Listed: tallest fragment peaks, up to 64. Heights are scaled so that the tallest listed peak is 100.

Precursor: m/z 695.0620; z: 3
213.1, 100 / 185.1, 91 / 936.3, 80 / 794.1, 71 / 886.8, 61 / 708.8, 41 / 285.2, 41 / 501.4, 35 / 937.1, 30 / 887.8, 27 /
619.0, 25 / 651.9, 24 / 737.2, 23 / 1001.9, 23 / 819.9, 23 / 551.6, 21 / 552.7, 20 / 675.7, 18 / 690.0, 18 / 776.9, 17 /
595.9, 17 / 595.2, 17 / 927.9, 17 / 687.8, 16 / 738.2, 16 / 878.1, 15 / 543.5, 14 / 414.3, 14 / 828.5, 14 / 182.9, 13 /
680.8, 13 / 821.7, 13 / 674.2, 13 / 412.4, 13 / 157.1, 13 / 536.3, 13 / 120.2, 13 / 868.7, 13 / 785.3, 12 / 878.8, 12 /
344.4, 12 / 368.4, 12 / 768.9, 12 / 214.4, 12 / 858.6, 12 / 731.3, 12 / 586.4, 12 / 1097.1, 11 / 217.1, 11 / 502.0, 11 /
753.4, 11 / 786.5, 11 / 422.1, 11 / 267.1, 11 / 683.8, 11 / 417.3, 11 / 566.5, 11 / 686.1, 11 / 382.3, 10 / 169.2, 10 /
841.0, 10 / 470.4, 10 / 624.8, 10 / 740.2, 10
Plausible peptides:
1. VLVGQNGLLSTPAASC[Carbamidomethyl]VIRK (confidence 0.99)
Neutral mass: 2082.164 Da
Labelled peaks: b2 = 213.1, y9++ = 501.4, y18+++ = 624.8, y5 = 675.7, y13++ = 708.8, y14++ = 737.2, b16++ or y15-H2O++ = 785.3, y15++ = 794.1, y17++ = 886.8, y18++ = 936.3, y9 = 1001.9

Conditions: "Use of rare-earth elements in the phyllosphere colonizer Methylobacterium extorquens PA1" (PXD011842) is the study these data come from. Sample origin: Methylorubrum extorquens PA1. Experimental condition: strain: PA1; material: bacterial cells. The peptides come from proteins digested with trypsin. Which instrument and fragmentation? Orbitrap Fusion and HCD. The fragment scans are low resolution (about ±0.5 m/z).